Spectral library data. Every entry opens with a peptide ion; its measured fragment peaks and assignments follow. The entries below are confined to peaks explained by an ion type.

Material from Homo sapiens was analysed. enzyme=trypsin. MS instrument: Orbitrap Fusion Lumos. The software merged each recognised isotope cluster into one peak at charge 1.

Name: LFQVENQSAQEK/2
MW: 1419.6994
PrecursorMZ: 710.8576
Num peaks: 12
129.102 28 y1-18
233.164 66 a2
261.159 26 b2
276.155 12 y2
389.217 56 b3
562.283 19 y5
571.775 44 y10-18^2
804.385 19 y7
933.423 100 y8
1032.489 90 y9
1143.527 16 y10-17
1160.554 57 y10
Confidence: 0.99

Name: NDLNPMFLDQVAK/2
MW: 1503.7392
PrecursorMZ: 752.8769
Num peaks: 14
120.081 16 F immonium
129.102 10 y1-18
130.086 4 y1-17
147.113 11 y1
230.077 25 b2
343.160 28 b3
457.204 12 b4
524.777 10 y9^2
673.390 5 y6
820.459 9 y7
951.490 3 y8
1048.547 100 y9
1162.587 29 y10
1275.681 5 y11
Confidence: 0.99